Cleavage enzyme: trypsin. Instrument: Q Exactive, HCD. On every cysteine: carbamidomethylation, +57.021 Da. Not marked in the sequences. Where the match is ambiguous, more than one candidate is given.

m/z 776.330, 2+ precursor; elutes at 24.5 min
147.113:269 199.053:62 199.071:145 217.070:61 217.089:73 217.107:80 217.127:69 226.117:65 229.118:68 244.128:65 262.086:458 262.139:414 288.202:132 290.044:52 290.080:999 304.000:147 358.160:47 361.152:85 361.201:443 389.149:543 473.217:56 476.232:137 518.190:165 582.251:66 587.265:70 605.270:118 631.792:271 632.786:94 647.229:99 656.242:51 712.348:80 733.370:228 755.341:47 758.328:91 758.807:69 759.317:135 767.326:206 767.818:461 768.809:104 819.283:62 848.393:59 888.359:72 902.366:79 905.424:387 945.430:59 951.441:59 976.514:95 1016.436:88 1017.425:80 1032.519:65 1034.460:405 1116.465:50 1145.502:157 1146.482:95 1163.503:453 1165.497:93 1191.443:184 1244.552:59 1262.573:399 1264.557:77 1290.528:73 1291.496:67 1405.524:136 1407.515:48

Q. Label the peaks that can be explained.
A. 147.113 y1 | 229.118 internal-EV | 244.128 y2-H2O | 262.086 a2 | 262.139 y2 | 290.080 b2 | 358.160 internal-EVE | 361.152 a3 | 361.201 y3 | 389.149 b3 | 476.232 y4 | 518.190 b4 | 582.251 y10²⁺ | 587.265 y5-H2O | 605.270 y5 | 631.792 y11²⁺ | 647.229 b5 | 733.370 y6 | 767.326 p-H2O²⁺ | 767.818 p-NH3²⁺ | 819.283 b7 | 848.393 y7 | 905.424 y8 | 1016.436 y9-H2O | 1017.425 y9-NH3 | 1034.460 y9 | 1145.502 y10-H2O | 1146.482 y10-NH3 | 1163.503 y10 | 1191.443 b10 | 1244.552 y11-H2O | 1262.573 y11 | 1290.528 b11 | 1405.524 b12

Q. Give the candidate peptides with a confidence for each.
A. CEVEEGDKEDVDK (very strong)